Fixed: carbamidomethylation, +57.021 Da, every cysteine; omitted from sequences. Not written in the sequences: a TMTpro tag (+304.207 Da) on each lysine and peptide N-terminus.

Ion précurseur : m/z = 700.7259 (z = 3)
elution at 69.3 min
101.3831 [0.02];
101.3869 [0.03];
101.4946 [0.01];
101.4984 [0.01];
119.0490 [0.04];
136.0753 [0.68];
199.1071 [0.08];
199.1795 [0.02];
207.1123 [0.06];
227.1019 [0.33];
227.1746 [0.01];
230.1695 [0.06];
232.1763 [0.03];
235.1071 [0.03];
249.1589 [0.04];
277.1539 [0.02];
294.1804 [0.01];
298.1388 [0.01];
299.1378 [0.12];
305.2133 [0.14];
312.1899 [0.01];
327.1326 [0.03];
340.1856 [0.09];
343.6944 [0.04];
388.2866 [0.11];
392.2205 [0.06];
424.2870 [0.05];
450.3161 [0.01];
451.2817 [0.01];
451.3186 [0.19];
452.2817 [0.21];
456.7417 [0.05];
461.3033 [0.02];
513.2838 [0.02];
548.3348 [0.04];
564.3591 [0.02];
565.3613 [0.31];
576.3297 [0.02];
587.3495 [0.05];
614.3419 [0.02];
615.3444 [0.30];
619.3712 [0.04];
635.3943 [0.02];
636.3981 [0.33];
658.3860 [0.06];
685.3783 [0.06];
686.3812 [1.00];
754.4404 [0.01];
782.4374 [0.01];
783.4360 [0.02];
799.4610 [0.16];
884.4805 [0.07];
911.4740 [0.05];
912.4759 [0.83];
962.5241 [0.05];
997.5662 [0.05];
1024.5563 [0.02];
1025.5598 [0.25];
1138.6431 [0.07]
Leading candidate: FYAPELLYYANK [0.99]
PTMs: only the fixed ones
Formula: C90[13C]14H152N16[15N]4O25
Precursor error: -1.4 ppm
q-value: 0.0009
Precursor neutral mass: 2099.156 Da
Peak assignments:
| m/z | ion |
|---|---|
| 136.0753 | imm. Y |
| 199.1071 | int(PE-CO) |
| 199.1795 | int(LL-CO) |
| 207.1123 | int(YA-CO) |
| 227.1019 | int(PE) |
| 227.1746 | int(LL) |
| 235.1071 | int(YA) |
| 249.1589 | int(LY-CO) |
| 277.1539 | int(LY) |
| 298.1388 | int(APE) |
| 299.1378 | int(YY-CO) |
| 305.2133 | cleaved tag |
| 327.1326 | int(YY) |
| 340.1856 | int(PEL) |
| 424.2870 | a1+ |
| 451.3186 | y1+ |
| 452.2817 | b1+ |
| 548.3348 | y2-NH3+ |
| 565.3613 | y2+ |
| 587.3495 | a2+ |
| 615.3444 | b2+ |
| 619.3712 | y3-NH3+ |
| 636.3981 | y3+ |
| 658.3860 | a3+ |
| 686.3812 | b3+ |
| 782.4374 | y4-NH3+ |
| 783.4360 | b4+ |
| 799.4610 | y4+ |
| 884.4805 | a5+ |
| 912.4759 | b5+ |
| 962.5241 | y5+ |
| 997.5662 | a6+ |
| 1025.5598 | b6+ |
| 1138.6431 | b7+ |

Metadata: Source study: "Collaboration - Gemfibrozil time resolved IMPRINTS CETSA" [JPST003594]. Sampled organism(s): Homo sapiens. Recorded for this sample: strain: PC3; fraction: 18. Protein digestion was performed with trypsin. The fragmentation method was HCD, and the measurements were made on Q Exactive.